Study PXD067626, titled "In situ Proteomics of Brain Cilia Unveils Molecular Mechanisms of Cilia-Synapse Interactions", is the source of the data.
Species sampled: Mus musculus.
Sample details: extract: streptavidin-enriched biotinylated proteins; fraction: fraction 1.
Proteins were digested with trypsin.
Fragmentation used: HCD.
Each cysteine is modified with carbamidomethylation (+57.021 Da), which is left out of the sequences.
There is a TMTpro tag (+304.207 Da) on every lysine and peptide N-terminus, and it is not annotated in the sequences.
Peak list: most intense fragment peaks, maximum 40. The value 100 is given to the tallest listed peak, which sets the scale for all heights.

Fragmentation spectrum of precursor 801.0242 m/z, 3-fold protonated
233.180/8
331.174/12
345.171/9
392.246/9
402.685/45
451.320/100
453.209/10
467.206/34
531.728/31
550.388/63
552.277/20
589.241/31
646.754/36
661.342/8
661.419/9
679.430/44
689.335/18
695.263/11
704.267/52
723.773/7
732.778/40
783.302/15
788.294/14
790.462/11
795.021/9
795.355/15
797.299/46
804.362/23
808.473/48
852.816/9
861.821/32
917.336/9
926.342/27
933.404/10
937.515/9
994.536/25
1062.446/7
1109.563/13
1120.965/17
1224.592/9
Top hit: SCHDEEDDDGEEEVK (confidence 99%)
Modified residues: only the fixed ones
Formula: C84[13C]14H151N21[15N]4O42S
Explained intensity: 93%
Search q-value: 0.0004
Protein match: Ryanodine receptor 2 (Ryr2, E9Q401)
Fragment annotation:
* 345.171 = b3^2+
* 392.246 = b1
* 402.685 = b4^2+
* 451.320 = y1
* 467.206 = b5^2+
* 531.728 = b6^2+
* 550.388 = y2
* 552.277 = b2
* 589.241 = b7^2+
* 646.754 = b8^2+
* 661.342 = a3
* 661.419 = y3-H2O
* 679.430 = y3
* 689.335 = b3
* 695.263 = b9-H2O^2+
* 704.267 = b9^2+
* 723.773 = b10-H2O^2+
* 732.778 = b10^2+
* 788.294 = b11-H2O^2+
* 790.462 = y4-H2O
* 795.021 = precursor-H2O^3+
* 795.355 = precursor-NH3^3+
* 797.299 = b11^2+
* 804.362 = b4
* 808.473 = y4
* 852.816 = b12-H2O^2+
* 861.821 = b12^2+
* 917.336 = b13-H2O^2+
* 926.342 = b13^2+
* 933.404 = b5
* 937.515 = y5
* 994.536 = y6
* 1062.446 = b6
* 1109.563 = y7
* 1224.592 = y8